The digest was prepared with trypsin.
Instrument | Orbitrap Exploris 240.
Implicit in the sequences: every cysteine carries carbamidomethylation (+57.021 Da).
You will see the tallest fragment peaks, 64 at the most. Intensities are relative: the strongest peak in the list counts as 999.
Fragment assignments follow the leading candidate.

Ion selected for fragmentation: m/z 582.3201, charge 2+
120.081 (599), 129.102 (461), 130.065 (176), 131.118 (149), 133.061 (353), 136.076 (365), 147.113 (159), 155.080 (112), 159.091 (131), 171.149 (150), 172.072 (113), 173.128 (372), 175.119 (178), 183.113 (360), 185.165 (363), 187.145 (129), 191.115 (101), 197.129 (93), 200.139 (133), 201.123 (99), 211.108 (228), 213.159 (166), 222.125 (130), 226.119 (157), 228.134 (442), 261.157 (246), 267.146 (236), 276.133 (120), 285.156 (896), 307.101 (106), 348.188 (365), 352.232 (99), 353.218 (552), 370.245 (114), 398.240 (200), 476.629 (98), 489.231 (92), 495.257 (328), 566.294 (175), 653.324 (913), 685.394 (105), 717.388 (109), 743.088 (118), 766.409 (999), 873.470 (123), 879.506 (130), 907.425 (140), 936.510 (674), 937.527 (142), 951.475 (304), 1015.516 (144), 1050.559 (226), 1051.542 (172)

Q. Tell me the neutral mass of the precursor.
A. It comes to 1162.626 Da, via (m/z − 1.00728) × 2.

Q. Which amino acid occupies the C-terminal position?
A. K (lysine).

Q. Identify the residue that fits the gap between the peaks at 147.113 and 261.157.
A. Here the gap is 114.044, a match for asparagine (N) with its residue mass of 114.043.

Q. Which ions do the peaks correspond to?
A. 147.113 -> y1 +K, 261.157 -> y2 +N, 348.188 -> y3 +S, 495.257 -> y4 +F, 566.294 -> y5 +A, 653.324 -> y6 +S, 766.409 -> y7 +I, 936.510 -> y9 +GL, 1050.559 -> y10 +N, 228.134 -> b2 +LN, 285.156 -> b3 +G, 398.240 -> b4 +L, 129.102 -> y1-H2O, 211.108 -> b2-NH3, 267.146 -> b3-H2O, 200.139 -> a2, 370.245 -> a4, 172.072 -> int. NG, 173.128 -> int. IS-CO, 183.113 -> int. IS-H2O, 201.123 -> int. IS, 120.081 -> imm. F

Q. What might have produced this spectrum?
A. LNGLISAFSNK
Confidence: 90%

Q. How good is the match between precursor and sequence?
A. The expected m/z is 582.3246, making the error -7.7 ppm.

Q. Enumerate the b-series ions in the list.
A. b2, b3 and b4.

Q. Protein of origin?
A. Peroxidase (OLEA9_A024386, A0A8S0U4X4), residues 177 to 187.